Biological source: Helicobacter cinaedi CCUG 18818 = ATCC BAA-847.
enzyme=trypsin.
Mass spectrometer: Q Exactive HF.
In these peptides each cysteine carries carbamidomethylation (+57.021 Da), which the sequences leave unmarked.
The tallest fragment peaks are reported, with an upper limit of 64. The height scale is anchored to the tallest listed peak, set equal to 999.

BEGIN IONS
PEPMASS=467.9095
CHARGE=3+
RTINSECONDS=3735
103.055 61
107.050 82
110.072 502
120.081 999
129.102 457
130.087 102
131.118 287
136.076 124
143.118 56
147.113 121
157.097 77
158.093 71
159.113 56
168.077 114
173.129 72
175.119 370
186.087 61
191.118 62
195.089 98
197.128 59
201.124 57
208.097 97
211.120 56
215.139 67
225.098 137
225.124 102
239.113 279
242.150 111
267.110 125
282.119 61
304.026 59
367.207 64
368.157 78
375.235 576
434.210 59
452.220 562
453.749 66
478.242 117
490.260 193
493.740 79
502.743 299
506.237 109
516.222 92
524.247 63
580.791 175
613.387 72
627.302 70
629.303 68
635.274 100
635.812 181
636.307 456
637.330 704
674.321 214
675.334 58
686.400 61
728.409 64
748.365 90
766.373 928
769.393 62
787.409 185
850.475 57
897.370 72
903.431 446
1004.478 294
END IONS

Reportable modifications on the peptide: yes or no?
No.

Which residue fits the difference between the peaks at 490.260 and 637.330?
The spacing of 147.070 matches phenylalanine (F), whose residue mass is 147.068.

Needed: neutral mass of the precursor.
1400.707 Da, the result of (m/z minus 1.00728) times 3.

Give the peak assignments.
{"y1": 175.119, "y3": 375.235, "y4": 490.260, "y5": 637.330, "y6": 766.373, "y7": 903.431, "y7²⁺": 452.220, "y8": 1004.478, "y8²⁺": 502.743, "y10²⁺": 580.791, "b2": 242.150, "y1-NH3": 158.093, "y8-H2O²⁺": 493.740, "y11-H2O²⁺": 635.812, "y11-NH3²⁺": 636.307, "b2-NH3": 225.124, "b7-NH3": 748.365, "int GV-CO": 129.102, "int GV": 157.097, "int VT-CO": 173.129, "int QG": 186.087, "int VT": 201.124, "int TH-CO": 211.120, "int TH": 239.113, "int HE": 267.110, "int THE": 368.157, "immonium H": 110.072, "immonium F": 120.081}

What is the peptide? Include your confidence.
#1 IQGVTHEFDSIR (99%)

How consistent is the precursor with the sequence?
The computed m/z is 467.9089; the error is therefore +1.3 ppm.